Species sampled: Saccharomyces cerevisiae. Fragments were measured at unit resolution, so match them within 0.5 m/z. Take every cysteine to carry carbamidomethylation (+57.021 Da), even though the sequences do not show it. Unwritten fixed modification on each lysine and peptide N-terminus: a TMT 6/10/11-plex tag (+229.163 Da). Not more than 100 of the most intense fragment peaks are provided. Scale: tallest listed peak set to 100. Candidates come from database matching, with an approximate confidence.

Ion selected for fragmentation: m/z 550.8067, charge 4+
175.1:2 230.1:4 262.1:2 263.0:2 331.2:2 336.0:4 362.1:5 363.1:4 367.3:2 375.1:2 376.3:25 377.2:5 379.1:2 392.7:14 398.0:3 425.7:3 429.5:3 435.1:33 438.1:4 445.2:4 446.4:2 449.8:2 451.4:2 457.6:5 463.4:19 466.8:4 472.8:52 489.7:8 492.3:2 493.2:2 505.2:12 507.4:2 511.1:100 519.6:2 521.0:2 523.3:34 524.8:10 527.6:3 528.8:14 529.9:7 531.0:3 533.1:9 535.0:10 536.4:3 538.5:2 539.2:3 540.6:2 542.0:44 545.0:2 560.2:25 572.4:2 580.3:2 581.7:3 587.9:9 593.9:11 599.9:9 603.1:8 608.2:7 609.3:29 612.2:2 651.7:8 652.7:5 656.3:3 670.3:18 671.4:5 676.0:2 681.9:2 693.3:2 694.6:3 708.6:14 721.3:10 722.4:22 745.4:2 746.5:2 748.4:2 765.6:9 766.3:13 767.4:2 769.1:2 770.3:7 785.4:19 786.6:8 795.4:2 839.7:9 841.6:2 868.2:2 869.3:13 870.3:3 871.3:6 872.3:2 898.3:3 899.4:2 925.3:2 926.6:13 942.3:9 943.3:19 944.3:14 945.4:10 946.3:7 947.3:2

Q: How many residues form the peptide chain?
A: Number of residues: 12.

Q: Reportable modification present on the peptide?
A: Modified: yes (oxidation on M3).

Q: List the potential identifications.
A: {"HTM[Oxidation]SKDQIDFFK": "near certain, 99%"}

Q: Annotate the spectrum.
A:
  376.3 y1
  523.3 y2
  670.3 y3
  785.4 y4
  587.9 b6 2+
  435.1 b7 3+
  708.6 b8 2+
  472.8 b8 3+
  766.3 b9 2+
  511.1 b9 3+
  839.7 b10 2+
  560.2 b10 3+
  377.2 y1 13C
  671.4 y3 13C

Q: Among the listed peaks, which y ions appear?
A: y1, y2, y3 and y4.

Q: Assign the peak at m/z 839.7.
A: Assignment for m/z 839.7: b10 2+, i.e. the first 10 residues (HTMSKDQIDF), charge 2+.